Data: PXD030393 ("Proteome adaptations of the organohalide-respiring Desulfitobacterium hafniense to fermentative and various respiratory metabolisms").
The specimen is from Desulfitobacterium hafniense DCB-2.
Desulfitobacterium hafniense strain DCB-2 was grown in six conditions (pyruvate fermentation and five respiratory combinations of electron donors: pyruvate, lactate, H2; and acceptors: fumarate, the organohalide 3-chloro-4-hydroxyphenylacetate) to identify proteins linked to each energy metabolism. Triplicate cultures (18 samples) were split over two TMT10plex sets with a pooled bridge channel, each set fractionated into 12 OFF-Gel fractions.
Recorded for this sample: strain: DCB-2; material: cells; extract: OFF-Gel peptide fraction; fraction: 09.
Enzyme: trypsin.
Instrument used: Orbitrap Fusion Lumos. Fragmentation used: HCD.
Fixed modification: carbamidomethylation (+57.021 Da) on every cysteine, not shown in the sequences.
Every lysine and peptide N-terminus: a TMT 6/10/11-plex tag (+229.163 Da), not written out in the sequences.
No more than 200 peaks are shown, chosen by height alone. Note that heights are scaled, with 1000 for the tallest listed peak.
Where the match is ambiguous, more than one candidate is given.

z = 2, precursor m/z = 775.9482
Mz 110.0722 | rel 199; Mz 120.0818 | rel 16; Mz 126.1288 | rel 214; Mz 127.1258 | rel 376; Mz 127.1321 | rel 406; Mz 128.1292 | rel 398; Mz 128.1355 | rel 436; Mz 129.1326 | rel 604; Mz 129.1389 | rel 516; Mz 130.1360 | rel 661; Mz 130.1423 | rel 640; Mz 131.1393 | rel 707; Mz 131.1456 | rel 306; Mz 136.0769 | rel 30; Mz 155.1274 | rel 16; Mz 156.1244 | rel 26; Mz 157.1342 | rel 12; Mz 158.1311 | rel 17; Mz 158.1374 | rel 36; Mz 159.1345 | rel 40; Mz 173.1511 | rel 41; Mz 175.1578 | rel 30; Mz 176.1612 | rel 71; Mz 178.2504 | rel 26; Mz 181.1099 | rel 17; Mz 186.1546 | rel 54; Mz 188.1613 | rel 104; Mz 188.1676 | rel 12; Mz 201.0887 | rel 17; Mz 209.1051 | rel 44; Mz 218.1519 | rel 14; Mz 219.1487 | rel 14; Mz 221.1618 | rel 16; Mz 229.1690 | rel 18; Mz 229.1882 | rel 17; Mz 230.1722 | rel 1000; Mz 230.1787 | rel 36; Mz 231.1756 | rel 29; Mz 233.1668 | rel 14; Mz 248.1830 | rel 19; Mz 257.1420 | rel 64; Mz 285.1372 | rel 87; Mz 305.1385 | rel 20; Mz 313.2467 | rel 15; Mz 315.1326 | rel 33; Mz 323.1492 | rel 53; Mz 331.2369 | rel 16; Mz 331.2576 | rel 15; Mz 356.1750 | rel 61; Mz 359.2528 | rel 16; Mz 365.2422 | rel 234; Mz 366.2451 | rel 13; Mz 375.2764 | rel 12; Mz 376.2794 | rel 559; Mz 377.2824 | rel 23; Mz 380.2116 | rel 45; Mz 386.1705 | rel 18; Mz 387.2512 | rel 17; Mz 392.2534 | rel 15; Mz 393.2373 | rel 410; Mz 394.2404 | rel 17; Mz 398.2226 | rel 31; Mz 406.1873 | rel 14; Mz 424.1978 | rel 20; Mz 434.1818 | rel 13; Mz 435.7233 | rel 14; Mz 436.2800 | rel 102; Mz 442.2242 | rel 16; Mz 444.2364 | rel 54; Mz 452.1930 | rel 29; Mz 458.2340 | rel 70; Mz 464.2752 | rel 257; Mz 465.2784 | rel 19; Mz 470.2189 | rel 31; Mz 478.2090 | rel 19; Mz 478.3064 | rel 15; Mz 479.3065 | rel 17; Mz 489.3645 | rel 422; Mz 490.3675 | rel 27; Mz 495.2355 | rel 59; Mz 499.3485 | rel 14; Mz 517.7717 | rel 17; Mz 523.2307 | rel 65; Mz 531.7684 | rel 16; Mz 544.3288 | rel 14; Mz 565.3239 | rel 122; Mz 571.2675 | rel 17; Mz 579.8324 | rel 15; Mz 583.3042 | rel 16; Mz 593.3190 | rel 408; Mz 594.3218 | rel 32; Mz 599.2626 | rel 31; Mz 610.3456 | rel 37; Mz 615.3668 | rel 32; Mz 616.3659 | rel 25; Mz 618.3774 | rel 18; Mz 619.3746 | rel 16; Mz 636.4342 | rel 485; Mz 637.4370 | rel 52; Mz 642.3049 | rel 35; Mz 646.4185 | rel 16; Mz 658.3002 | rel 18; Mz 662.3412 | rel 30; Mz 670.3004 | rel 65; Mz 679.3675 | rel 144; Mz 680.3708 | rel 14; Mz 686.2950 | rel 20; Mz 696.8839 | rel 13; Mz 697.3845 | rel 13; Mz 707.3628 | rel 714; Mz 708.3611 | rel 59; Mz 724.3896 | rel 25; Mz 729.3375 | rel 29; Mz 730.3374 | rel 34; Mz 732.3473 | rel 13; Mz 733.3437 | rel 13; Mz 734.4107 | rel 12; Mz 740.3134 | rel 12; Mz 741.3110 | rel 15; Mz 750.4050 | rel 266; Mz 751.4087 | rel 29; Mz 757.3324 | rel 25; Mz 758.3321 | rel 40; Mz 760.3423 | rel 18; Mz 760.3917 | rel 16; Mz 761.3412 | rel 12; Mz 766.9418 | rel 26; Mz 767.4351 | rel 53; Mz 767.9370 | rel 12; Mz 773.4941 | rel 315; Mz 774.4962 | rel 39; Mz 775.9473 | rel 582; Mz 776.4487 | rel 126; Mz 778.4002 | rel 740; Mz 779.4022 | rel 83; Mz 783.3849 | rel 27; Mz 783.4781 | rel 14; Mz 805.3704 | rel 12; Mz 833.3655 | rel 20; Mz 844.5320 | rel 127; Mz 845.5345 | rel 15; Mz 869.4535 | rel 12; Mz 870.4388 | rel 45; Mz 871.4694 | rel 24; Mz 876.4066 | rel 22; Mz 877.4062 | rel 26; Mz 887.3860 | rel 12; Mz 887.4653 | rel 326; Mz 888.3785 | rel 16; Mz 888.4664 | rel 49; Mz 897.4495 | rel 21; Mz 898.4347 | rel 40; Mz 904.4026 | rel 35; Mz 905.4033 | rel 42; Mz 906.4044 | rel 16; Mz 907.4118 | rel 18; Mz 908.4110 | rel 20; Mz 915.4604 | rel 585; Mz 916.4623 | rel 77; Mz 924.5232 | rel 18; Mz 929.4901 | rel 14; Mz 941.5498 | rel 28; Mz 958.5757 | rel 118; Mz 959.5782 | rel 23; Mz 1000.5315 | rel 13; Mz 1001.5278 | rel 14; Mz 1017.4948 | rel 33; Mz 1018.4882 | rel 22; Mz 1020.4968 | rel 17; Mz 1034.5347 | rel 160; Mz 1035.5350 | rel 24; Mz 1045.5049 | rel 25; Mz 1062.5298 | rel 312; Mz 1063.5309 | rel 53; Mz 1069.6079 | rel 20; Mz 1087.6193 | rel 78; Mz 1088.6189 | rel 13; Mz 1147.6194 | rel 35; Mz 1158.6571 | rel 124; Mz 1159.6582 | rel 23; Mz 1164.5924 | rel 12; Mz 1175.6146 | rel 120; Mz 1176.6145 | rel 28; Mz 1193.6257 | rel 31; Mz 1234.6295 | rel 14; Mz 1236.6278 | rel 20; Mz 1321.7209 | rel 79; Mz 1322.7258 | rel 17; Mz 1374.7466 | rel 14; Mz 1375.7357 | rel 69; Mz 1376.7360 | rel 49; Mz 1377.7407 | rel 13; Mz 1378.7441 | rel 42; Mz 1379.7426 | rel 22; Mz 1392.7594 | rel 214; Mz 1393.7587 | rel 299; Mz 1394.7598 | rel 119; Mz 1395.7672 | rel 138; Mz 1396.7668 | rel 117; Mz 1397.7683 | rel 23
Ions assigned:
  376.2794 y1
  489.3645 y2
  636.4342 y3
  773.4941 y4
  387.2512 y4++
  844.5320 y5
  958.5757 y6
  1087.6193 y7
  1158.6571 y8
  579.8324 y8++
  393.2373 b1
  464.2752 b2
  593.3190 b3
  707.3628 b4
  778.4002 b5
  915.4604 b6
  458.2340 b6++
  1062.5298 b7
  531.7684 b7++
  1175.6146 b8
  359.2528 y1-NH3
  941.5498 y6-NH3
  1069.6079 y7-H2O
  760.3917 b5-H2O
  897.4495 b6-H2O
  898.4347 b6-NH3
  1045.5049 b7-NH3
  365.2422 a1
  436.2800 a2
  565.3239 a3
  679.3675 a4
  750.4050 a5
  887.4653 a6
  1034.5347 a7
  1147.6194 a8
  766.9418 precursor-H2O++
  767.4351 precursor-NH3++
  775.9473 precursor++
  181.1099 AH-CO internal
  201.0887 AE internal
  209.1051 AH internal
  257.1420 HF-CO internal
  285.1372 HF internal
  315.1326 AEN internal
  323.1492 NAH internal
  356.1750 AHF internal
  386.1705 AENA internal
  398.2226 HFI internal
  452.1930 ENAH internal
  470.2189 NAHF internal
  110.0722 immonium H
  120.0818 immonium F
  136.0769 immonium Y
  230.1722 cleaved tag
  126.1288 tag reporter
  127.1258 tag reporter
  127.1321 tag reporter
  128.1292 tag reporter
  128.1355 tag reporter
  129.1326 tag reporter
  129.1389 tag reporter
  130.1360 tag reporter
  130.1423 tag reporter
  131.1393 tag reporter
  131.1456 tag reporter
  231.1756 cleaved tag 13C
  366.2451 a1 13C
  377.2824 y1 13C
  394.2404 b1 13C
  465.2784 b2 13C
  490.3675 y2 13C
  594.3218 b3 13C
  637.4370 y3 13C
  680.3708 a4 13C
  708.3611 b4 13C
  751.4087 a5 13C
  767.9370 precursor-NH3++ 13C
  774.4962 y4 13C
  776.4487 precursor++ 13C
  779.4022 b5 13C
  845.5345 y5 13C
  888.4664 a6 13C
  916.4623 b6 13C
  959.5782 y6 13C
  1035.5350 a7 13C
  1063.5309 b7 13C
  1088.6189 y7 13C
  1159.6582 y8 13C
  1176.6145 b8 13C
Best candidate: YAENAHFIK (0.99)
Chemical formula: C67[13C]8H113N15[15N]2O18
Precursor error: +10.3 ppm
Explained intensity: 82%
Cleavages seen: 8 of 8
Taxon: Desulfitobacterium hafniense
Neutral mass: 1549.882 Da
Residues the ladder does not order: none